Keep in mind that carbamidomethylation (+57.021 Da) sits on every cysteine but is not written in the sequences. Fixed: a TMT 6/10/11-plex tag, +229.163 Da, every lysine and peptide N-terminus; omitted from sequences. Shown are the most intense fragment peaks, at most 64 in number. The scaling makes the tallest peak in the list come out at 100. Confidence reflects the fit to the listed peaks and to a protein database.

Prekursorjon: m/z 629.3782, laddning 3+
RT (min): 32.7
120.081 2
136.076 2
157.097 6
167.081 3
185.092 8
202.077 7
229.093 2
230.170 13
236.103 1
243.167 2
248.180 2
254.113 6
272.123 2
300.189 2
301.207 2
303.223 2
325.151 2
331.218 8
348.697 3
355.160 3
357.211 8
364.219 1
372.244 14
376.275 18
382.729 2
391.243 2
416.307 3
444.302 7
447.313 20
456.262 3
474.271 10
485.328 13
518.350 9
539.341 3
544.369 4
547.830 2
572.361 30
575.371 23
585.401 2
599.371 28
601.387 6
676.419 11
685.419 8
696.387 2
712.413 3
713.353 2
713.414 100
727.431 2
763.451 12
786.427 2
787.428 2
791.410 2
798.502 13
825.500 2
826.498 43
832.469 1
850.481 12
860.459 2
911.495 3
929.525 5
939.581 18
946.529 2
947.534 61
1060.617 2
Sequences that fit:
#1 AALNNIIPSSTGAAK (prob. 90%)
PTMs: only the fixed ones
Elemental formula: C77[13C]8H146N20[15N]2O25
Theoretical neutral mass: 1885.1039 Da
Precursor error: +4.7 ppm
Explained intensity: 78%
Order not shown by the fragments: none
Annotated peaks: 157.097 = internal PS-CO | 167.081 = internal PS-H2O | 185.092 = internal PS | 229.093 = internal NN | 230.170 = whole tag | 254.113 = internal PSS-H2O | 272.123 = internal PSS | 301.207 = b1 | 372.244 = b2 | 376.275 = y1 | 447.313 = y2 | 474.271 = y8++ | 485.328 = b3 | 518.350 = y3 | 575.371 = y4 | 599.371 = b4 | 676.419 = y5 | 685.419 = a5 | 696.387 = b5-NH3 | 713.414 = b5 | 763.451 = y6 | 798.502 = a6 | 826.498 = b6 | 832.469 = y7-H2O | 850.481 = y7 | 929.525 = y8-H2O | 939.581 = b7 | 947.534 = y8 | 1060.617 = y9

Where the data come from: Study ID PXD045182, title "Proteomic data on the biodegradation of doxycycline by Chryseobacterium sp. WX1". Sample: Chryseobacterium sp. P567. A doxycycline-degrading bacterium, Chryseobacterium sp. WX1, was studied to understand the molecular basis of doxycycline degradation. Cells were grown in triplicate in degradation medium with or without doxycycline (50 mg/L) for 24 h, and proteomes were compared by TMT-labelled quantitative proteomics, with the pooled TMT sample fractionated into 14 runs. Sample details: strain: WX1; material: cells; time: 24 h; medium: doxycycline degradation medium. Peptides were generated by digestion with trypsin. Spectra were acquired by HCD fragmentation; the instrument was Orbitrap Exploris 480.